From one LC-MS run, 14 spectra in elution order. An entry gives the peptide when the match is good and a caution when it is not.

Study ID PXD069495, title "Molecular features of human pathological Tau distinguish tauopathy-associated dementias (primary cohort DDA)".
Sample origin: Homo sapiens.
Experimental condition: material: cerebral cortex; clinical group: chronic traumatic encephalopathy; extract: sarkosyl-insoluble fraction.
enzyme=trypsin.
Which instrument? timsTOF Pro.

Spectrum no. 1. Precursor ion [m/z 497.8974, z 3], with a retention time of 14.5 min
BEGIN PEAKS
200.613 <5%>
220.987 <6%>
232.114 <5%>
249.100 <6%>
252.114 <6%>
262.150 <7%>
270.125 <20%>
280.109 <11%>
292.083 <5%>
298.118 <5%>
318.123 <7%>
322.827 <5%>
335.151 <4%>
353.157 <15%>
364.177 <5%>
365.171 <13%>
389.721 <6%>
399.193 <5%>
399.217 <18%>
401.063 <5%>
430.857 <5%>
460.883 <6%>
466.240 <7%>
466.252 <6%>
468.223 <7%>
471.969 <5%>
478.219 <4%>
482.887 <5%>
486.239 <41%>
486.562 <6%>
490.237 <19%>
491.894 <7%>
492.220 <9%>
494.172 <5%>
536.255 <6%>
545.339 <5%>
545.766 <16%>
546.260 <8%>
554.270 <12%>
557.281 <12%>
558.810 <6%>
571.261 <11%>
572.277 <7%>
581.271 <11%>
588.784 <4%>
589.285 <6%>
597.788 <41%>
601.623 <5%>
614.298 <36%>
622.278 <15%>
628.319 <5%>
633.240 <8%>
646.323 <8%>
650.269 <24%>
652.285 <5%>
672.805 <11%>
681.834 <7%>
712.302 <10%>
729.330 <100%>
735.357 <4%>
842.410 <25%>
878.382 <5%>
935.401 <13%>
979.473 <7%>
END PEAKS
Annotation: y2 (262.150), b2-H2O (298.118), int(SQH) (353.157), y3 (399.217), int(SQHI) (466.240), y4-H2O (468.223), y4 (486.239), prec-H2O 3+ (491.894), prec-NH3 3+ (492.220), y10-H2O 2+ (536.255), y5 (557.281), y11 2+ (588.784), y11 2+ isotope (589.285), y6 (614.298), b5-H2O (650.269), y12-H2O 2+ (672.805), b7 (878.382), b8 (935.401)
Best hit: EWSQHIN(-17.03)GASHSR, 60%; else EWSQ(-17.03)HINGASHSR, 10%

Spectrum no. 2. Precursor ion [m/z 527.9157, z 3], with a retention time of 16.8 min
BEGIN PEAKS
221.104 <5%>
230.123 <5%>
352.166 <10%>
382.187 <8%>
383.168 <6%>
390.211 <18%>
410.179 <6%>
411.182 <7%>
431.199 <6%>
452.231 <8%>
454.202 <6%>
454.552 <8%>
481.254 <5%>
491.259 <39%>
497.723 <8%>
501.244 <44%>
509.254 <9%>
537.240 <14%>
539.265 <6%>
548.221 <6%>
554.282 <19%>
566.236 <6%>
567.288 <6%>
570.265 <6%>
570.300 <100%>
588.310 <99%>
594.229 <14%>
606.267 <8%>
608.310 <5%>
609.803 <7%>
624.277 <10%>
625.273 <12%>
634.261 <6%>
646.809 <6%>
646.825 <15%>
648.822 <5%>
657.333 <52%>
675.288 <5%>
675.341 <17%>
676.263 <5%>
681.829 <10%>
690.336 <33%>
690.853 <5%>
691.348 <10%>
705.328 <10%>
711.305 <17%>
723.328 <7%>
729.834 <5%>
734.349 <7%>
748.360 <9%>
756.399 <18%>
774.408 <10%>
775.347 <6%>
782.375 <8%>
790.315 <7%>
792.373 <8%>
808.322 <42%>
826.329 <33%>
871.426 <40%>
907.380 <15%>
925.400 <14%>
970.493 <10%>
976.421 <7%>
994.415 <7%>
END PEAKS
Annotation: y3 (390.211), int(SGQH) (410.179), b9-H2O 2+ (454.202), y4 (491.259), b10 2+ (497.723), b11-H2O 2+ (537.240), y10 2+ (554.282), y5-H2O (570.300), y5 (588.310), b6-H2O (594.229), y11-NH3 2+ (609.803), y12 2+ (646.825), y6 (657.333), y13-NH3 2+ (681.829), y13 2+ (690.336), b7 (711.305), y7 (756.399), b8-H2O (808.322), b8 (826.329), y8 (871.426), b9-H2O (907.380), b9 (925.400), y9 (970.493), b10-H2O (976.421), b10 (994.415)
Best hit: DSSGQHVDVS(-18.01)PTSQR, 55%; else DSSGQHVD(-18.01)VSPTSQR, 35%

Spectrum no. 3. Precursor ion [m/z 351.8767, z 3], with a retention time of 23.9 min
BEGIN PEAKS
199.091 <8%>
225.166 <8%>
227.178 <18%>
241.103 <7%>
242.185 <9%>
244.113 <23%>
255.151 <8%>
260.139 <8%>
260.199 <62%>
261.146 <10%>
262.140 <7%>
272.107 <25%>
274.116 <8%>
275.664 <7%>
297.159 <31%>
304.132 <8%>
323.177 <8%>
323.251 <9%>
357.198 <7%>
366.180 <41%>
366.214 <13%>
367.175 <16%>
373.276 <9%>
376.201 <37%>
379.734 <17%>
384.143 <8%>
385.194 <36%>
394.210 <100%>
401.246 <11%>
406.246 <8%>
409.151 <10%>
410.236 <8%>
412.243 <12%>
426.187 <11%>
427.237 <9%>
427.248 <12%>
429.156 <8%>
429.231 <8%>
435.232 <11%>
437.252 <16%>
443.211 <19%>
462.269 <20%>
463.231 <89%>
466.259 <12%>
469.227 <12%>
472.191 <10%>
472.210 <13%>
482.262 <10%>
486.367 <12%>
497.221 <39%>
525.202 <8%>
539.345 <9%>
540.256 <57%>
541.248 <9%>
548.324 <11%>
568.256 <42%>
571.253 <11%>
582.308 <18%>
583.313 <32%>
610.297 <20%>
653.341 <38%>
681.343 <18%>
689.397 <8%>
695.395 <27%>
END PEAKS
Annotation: none
Best hit: none found

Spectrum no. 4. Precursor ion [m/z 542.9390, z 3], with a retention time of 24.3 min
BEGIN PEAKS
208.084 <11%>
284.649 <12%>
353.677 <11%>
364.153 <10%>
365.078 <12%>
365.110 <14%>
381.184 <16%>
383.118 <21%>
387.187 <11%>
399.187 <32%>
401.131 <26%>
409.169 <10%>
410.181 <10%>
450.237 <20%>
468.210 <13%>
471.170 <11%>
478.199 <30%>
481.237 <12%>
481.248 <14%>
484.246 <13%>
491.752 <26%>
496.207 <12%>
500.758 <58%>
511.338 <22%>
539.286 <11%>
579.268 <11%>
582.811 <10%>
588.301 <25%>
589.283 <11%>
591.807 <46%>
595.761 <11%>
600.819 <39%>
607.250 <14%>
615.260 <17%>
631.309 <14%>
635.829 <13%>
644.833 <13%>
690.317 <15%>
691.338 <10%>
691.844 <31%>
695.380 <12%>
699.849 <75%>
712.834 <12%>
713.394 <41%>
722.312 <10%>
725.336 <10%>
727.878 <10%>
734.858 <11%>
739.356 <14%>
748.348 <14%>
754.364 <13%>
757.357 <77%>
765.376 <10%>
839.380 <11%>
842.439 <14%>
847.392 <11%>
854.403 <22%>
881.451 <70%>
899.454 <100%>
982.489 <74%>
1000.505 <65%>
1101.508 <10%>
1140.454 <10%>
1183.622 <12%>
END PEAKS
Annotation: int(ES(-18.01)SL) (399.187), int(DES(-18.01)S) (401.131), b4-H2O (409.169), y8 2+ (450.237), y9-H2O 2+ (491.752), b5-H2O (496.207), y9 2+ (500.758), y4 (511.338), y11-H2O 2+ (591.807), y11 2+ (600.819), y13-NH3 2+ (691.338), y6-H2O (695.380), y13 2+ (699.849), y6 (713.394), y14-H2O 2+ (748.348), y14 2+ (757.357), y7 (842.439), y8-H2O (881.451), y8 (899.454), y9-H2O (982.489), y9 (1000.505)
Best hit: IDES(-18.01)SLTGESDHVKK, 45%; else IDE(-18.01)SSLTGESDHVKK, 35%; else IDESS(-18.01)LTGESDHVKK, 10%

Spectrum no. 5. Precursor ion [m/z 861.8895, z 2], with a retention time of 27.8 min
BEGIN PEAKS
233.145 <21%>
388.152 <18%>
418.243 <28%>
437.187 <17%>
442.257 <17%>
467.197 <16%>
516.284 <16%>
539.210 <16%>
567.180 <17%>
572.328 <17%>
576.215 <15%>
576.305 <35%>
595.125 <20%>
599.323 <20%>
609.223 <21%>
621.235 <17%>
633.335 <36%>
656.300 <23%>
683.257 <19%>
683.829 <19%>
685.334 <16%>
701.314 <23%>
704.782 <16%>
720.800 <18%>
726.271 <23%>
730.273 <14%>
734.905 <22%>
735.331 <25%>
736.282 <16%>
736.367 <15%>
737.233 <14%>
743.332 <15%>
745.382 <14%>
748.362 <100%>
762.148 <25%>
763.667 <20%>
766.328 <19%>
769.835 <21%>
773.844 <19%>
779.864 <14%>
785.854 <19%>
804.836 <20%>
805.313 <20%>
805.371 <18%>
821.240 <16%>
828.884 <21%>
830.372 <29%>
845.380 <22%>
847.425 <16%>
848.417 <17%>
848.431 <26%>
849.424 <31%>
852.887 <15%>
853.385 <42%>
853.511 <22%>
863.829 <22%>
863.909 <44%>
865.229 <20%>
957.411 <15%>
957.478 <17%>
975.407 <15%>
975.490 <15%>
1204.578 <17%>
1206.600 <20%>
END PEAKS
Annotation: y4 (418.243), y6 (576.305), y7 (633.335), b7-H2O (730.273), y8 (748.362), y15-H2O 2+ (773.844), y9 (847.425), prec-H2O 2+ (852.887), prec-NH3 2+ (853.385), b9-H2O (957.411), y10-H2O (957.478), b9 (975.407), y10 (975.490), y12 (1204.578)
Best hit: SAMDNTQQVDGSASVGR, 90%
Backbone bonds with an ion: 7 of 16
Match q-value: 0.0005

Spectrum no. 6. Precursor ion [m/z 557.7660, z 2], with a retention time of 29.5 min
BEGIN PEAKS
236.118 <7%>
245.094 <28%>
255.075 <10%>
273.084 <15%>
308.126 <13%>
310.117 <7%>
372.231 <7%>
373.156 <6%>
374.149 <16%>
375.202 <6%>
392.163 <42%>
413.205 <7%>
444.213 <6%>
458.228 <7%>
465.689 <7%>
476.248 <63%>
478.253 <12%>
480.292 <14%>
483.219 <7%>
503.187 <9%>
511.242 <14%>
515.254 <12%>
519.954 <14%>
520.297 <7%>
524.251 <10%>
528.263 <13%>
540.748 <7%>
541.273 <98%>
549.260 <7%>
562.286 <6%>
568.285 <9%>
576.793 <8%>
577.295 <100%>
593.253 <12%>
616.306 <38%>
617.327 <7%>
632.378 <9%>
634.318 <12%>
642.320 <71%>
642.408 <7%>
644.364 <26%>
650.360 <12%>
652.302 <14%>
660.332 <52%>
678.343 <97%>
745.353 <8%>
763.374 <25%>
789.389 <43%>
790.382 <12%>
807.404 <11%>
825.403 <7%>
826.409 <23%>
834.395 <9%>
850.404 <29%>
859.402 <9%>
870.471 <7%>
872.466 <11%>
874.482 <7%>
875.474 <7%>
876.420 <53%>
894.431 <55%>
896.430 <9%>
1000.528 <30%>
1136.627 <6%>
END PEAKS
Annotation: none
Best hit: no confident match

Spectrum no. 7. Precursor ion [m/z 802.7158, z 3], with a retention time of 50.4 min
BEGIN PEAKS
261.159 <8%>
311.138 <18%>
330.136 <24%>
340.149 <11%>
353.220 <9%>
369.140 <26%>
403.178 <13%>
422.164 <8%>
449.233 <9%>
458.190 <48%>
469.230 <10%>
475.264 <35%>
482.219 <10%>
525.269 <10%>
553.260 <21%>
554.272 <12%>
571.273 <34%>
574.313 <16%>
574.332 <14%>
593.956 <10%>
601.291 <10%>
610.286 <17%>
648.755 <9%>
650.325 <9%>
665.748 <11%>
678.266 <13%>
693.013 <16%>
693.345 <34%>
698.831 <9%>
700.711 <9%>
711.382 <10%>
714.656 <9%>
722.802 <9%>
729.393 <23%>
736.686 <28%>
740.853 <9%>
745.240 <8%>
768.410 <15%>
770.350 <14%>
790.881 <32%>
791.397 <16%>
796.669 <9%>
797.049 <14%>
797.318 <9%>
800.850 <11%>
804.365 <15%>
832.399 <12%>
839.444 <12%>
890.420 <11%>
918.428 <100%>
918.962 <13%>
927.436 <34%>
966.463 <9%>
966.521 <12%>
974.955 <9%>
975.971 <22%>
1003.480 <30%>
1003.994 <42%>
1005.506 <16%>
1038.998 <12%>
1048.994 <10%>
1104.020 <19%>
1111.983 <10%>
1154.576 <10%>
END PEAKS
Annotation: b3 (330.136), b5 (458.190), y4 (475.264), b6-H2O (553.260), b6 (571.273), y5 (574.332), b7-H2O (610.286), y13 2+ (698.831), y6 (711.382), y7 (768.410), y15 2+ (790.881), prec-NH3 3+ (797.049), y16 2+ (832.399), y8 (839.444), y18 2+ (918.428), y19-NH3 2+ (966.463), y19 2+ (974.955), y20 2+ (1003.480), y21 2+ (1038.998), y11 (1154.576)
Best hit: AEEAGIGDT(-18.01)PSLEDEAAGHVTQAR, 80%; else AEEAGIGD(-18.01)TPSLEDEAAGHVTQAR, 5%

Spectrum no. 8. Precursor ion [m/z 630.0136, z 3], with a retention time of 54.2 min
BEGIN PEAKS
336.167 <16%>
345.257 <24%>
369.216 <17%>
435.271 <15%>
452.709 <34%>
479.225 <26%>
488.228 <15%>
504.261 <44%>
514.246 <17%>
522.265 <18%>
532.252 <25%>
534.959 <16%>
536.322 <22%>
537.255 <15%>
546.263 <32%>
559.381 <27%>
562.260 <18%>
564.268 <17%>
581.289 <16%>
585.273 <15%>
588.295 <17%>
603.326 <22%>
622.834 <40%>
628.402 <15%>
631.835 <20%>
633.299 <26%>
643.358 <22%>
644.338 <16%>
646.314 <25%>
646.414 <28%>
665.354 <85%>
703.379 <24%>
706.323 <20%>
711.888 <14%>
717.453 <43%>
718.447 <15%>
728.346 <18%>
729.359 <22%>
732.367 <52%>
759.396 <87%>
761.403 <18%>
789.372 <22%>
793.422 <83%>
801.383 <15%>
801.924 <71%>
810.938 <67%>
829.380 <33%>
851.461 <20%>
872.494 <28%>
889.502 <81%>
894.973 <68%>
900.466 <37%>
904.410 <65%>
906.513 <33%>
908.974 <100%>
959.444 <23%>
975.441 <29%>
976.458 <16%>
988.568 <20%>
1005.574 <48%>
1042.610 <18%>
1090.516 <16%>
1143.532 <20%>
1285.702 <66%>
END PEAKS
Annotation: y3 (345.257), y16 3+ (534.959), y5 (559.381), b6 (603.326), y6-H2O (628.402), y13 2+ (643.358), y6 (646.414), y14-NH3 2+ (703.379), y14 2+ (711.888), y7 (717.453), y16-NH3 2+ (793.422), y16 2+ (801.924), y17 2+ (851.461), y9 (889.502), y18 2+ (894.973), b9 (900.466), y10 (988.568), y13 (1285.702)
Best hit: VSVPT(-18.01)HPEAVGDASLTVVK, 70%; else VS(-18.01)VPTHPEAVGDASLTVVK, 15%

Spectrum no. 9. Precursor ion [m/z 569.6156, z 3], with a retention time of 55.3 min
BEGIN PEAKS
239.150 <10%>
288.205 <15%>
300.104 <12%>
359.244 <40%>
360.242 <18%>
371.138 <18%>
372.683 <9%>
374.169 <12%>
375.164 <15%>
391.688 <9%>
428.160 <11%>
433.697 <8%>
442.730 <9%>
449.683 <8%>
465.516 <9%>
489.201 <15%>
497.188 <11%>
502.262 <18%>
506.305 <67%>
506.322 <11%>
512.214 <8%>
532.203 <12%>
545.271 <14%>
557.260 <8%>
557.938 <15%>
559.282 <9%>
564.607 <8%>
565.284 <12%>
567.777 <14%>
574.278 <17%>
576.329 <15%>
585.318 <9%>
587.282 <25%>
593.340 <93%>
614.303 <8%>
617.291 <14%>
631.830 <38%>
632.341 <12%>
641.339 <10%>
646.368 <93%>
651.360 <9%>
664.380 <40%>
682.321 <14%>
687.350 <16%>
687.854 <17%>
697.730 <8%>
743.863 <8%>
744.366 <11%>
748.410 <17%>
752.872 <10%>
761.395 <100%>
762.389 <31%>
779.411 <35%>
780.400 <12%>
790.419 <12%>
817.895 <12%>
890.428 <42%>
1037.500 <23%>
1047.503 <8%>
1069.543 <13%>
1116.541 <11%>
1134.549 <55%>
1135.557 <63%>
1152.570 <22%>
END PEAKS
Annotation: none
Best hit: unidentified

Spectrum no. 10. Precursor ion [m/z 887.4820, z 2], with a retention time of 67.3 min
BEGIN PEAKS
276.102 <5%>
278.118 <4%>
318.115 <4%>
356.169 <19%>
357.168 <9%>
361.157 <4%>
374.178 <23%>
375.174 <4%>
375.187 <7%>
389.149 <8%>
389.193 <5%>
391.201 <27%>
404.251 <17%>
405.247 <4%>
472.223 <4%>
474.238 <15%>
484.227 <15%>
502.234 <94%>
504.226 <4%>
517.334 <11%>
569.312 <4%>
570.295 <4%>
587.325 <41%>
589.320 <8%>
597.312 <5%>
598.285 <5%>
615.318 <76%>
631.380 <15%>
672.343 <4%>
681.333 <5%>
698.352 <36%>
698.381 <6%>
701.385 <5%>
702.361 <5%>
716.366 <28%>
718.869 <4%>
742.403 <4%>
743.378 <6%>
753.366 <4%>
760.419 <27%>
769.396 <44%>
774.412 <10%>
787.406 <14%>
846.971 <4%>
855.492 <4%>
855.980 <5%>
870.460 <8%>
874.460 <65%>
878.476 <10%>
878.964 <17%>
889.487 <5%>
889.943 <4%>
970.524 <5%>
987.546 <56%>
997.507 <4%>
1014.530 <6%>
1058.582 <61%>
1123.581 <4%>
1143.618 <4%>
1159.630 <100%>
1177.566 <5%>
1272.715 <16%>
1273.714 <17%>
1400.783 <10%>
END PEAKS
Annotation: b3-H2O (356.169), int(TMQ) (361.157), b3 (374.178), y4 (404.251), a4 (474.238), b4-H2O (484.227), b4 (502.234), y5 (517.334), a5 (587.325), b5-H2O (597.312), b5-NH3 (598.285), b5 (615.318), y6 (631.380), b6-H2O (698.352), b6 (716.366), y7-H2O (742.403), y7 (760.419), b7-H2O (769.396), b7 (787.406), y8 (874.460), prec-H2O 2+ (878.476), prec-NH3 2+ (878.964), y9-NH3 (970.524), y9 (987.546), b9-NH3 (997.507), b9 (1014.530), y10 (1058.582), y11 (1159.630), y12 (1272.715), y12 isotope (1273.714), y13 (1400.783)
Best hit: (+27.99)-LTMQITALNENLGTVK, 80%

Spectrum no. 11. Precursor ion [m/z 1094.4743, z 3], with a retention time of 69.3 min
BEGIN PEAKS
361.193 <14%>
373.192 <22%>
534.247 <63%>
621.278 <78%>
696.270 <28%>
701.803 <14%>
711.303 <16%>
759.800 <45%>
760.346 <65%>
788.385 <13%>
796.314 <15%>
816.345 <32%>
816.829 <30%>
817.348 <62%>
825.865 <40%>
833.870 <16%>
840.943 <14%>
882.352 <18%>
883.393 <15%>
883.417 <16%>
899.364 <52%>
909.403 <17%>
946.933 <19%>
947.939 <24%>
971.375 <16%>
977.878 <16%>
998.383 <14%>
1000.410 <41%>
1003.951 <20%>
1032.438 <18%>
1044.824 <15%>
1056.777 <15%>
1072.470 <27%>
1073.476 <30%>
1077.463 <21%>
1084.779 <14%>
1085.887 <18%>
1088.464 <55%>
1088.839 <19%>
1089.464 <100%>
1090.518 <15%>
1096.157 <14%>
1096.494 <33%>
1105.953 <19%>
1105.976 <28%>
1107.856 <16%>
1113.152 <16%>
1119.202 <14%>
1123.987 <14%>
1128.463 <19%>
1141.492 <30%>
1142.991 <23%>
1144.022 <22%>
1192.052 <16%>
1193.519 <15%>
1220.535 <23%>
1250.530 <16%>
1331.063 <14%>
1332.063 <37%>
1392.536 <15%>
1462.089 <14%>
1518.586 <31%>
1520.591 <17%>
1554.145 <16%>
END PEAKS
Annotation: int(MLQ) (373.192), y4 (534.247), y5 (621.278), b13-H2O 2+ (701.803), y12 2+ (759.800), b14 2+ (760.346), b8 (796.314), y13 2+ (816.345), b15-NH3 2+ (817.348), b15 2+ (825.865), y7-NH3 (882.352), y7 (899.364), b9 (909.403), y8 (1000.410), b18 2+ (1003.951), y26 3+ (1032.438), b10 (1072.470), b10 isotope (1073.476), b19 2+ (1077.463), prec-H2O 3+ (1088.464), y9 (1128.463), b20 2+ (1141.492), b23 2+ (1331.063), y12 (1518.586), b27 2+ (1554.145)
Best hit: VSQGHN(+0.98)GDLYFSNVMLQDM(+15.99)QTDYSC(+71.04)NAR, 85%
Backbone bonds with an ion: 14 of 27

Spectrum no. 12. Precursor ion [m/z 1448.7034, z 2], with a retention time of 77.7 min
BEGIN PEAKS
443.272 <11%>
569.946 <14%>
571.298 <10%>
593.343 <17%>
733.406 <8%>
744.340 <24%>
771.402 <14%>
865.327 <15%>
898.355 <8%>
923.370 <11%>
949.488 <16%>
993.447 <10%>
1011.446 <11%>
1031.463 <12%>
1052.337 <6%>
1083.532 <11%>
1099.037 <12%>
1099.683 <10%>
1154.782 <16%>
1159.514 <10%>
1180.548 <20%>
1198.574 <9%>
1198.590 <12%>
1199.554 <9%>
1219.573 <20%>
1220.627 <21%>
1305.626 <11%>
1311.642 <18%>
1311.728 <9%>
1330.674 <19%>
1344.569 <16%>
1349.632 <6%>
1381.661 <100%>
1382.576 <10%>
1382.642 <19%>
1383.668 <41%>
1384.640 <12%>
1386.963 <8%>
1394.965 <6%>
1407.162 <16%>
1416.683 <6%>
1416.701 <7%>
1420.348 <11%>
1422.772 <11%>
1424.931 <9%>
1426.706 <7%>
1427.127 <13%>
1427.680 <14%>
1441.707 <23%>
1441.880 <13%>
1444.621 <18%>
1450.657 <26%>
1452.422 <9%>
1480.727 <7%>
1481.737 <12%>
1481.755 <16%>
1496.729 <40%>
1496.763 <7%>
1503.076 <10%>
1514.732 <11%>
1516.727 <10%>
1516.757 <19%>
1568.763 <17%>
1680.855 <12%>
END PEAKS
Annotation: y5 (571.298), b10-H2O (1011.446), y11-NH3 (1180.548), y13 (1381.661), y14 (1480.727), y14 isotope (1481.737), b15-H2O (1496.763), b15 (1514.732), y16 (1680.855)
Best hit: SLSPEDAESLSVLSVPSPDTANQEPTPK picked at isotope +1, 40%; else SLSPEDAESLSVLSVPSPDTAN(+0.98)QEPTPK, 5%

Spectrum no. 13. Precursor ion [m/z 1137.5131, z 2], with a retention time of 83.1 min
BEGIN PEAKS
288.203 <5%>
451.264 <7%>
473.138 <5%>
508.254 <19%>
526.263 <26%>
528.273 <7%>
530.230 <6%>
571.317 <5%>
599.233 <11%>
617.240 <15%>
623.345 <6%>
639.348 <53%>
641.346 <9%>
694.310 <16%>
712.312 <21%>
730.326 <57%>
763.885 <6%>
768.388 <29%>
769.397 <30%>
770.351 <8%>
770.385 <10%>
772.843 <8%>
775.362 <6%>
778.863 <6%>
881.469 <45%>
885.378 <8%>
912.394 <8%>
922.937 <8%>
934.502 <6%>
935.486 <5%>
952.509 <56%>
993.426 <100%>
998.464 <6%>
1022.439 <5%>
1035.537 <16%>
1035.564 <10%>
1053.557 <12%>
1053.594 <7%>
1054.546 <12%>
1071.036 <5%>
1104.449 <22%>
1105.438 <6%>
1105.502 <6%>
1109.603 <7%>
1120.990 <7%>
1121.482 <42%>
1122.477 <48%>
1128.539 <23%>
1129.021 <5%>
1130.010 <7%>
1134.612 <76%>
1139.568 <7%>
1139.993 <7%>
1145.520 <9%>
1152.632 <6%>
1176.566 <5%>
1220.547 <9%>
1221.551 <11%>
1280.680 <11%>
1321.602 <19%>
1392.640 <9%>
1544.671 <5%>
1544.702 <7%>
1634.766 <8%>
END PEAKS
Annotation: y2 (288.203), y3 (451.264), b6-H2O (599.233), b6 (617.240), b7-H2O (712.312), b7 (730.326), y6 (770.351), y7 (885.378), y8 (998.464), y9 (1145.520), b15-NH3 (1544.671), y13 (1544.702)
Best hit: ELGDDSLPSSQFLDGM(+15.99)N(+0.98)YLR, 85%
Backbone bonds with an ion: 8 of 19
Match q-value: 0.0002

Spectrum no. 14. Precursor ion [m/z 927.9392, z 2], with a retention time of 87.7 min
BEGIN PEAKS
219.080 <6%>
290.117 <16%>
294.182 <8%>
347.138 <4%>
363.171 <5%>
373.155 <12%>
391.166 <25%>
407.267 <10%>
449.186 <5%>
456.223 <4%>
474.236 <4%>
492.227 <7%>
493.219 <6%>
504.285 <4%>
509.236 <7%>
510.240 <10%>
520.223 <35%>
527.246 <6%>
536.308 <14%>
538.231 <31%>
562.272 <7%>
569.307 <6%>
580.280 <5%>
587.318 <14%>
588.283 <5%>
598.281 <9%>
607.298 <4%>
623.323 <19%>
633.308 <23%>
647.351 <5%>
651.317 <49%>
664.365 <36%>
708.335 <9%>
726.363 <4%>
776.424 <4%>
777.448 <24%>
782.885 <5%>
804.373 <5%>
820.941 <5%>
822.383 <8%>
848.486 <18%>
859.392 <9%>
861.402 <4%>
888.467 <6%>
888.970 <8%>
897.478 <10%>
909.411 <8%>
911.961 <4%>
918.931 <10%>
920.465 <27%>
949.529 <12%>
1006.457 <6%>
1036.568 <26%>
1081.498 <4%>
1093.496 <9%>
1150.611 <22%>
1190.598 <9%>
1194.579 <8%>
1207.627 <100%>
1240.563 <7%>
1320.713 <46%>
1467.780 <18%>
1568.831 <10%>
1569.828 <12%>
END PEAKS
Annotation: b5-NH3 (527.246), b6-NH3 (598.281), y7 (859.392), prec-H2O 2+ (918.931), y8 (1006.457), y9 (1093.496), y10 (1240.563)
Best hit: QSLTNAFSFSESSFFR, 75%